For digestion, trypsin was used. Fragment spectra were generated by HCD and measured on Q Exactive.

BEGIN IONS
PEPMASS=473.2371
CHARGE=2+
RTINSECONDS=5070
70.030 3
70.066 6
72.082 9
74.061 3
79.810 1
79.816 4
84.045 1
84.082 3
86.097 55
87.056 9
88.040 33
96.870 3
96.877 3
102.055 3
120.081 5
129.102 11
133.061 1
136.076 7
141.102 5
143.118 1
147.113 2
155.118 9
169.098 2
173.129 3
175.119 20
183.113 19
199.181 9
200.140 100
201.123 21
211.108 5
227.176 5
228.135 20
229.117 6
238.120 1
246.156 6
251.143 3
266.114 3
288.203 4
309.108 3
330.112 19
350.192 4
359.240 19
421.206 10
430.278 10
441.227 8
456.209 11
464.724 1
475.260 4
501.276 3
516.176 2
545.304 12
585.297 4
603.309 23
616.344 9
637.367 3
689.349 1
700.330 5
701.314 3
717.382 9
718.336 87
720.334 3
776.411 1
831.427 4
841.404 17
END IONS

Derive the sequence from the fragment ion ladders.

The precursor sits at m/z 473.2371 with charge 2+, so the neutral mass is 944.460 Da.

Beginning at water plus a proton (19.018), read the y ions from the C-terminus:
y1 175.119: +156.101 = R
y2 288.203: +113.084 = L/I
y3 359.240: +71.037 = A
y5 603.309: +244.069 = a gap that fits D + E, or M(+15.99) + P (order open)
y6 718.336: +115.027 = D
y7 831.427: +113.091 = L/I
From the end of the y ladder to the whole peptide (MH+): 114.04 = N

These singly charged ions give only part of the sequence: NLD[gap 244.069]ALR. L = Leu or Ile.

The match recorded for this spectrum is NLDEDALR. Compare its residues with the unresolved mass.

ED accounts for the 244.069 gap (calc. 244.070).
Calculated mass 944.456 Da; observed 944.460 Da.

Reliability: 0.99
Peaks accounted for: 84.045 = Imm-E-H2O, 86.097 = Imm-L/I, 87.056 = a1, 88.040 = Imm-D, 102.055 = Imm-E, 175.119 = y1, 200.140 = a2, 201.123 = int(LD-CO), 211.108 = b2-NH3, 228.135 = b2, 229.117 = int(LD), 288.203 = y2, 359.240 = y3, 464.724 = precursor-NH3(2+), 585.297 = y5-H2O, 603.309 = y5, 700.330 = y6-H2O, 701.314 = y6-NH3, 718.336 = y6, 831.427 = y7